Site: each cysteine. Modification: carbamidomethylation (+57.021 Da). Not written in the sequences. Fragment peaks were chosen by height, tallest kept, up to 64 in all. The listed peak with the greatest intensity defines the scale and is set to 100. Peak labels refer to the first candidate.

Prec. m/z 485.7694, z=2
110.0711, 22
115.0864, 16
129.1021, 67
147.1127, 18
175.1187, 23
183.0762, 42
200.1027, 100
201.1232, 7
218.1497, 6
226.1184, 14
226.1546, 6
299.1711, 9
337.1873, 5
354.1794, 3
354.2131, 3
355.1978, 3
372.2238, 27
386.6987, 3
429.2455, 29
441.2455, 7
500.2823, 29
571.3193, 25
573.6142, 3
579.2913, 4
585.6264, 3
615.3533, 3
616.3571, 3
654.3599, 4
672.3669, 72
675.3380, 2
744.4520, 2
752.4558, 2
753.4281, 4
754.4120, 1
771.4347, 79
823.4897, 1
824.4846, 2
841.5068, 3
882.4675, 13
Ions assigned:
| m/z | ion |
|---|---|
| 147.11 | y(1) |
| 372.22 | y(3) |
| 429.25 | y(4) |
| 500.28 | y(5) |
| 571.32 | y(6) |
| 672.37 | y(7) |
| 771.43 | y(8) |
| 200.10 | b(2) |
| 299.17 | b(3) |
| 129.10 | y(1)-H2O |
| 354.21 | y(3)-H2O |
| 355.20 | y(3)-NH3 |
| 654.36 | y(7)-H2O |
| 753.43 | y(8)-H2O |
| 754.41 | y(8)-NH3 |
| 882.47 | y(9)-NH3 |
| 441.25 | y(9)-H2O++ |
| 183.08 | b(2)-NH3 |
| 201.12 | int. VT |
| 226.12 | int. PQ |
| 354.18 | int. AGPQ |
Match: AQVTAAGPQK
Confidence: almost certain
Alternative assignments: none found
Modified residues: none
Chemical formula: C41H71N13O14
Calculated monoisotopic mass: 969.5243 Da
Precursor error: -0.1 ppm
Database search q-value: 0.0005

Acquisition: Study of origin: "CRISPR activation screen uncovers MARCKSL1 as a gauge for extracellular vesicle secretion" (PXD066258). The analysed material came from Homo sapiens. The proteins had been digested by trypsin. Tandem mass spectra were obtained by HCD.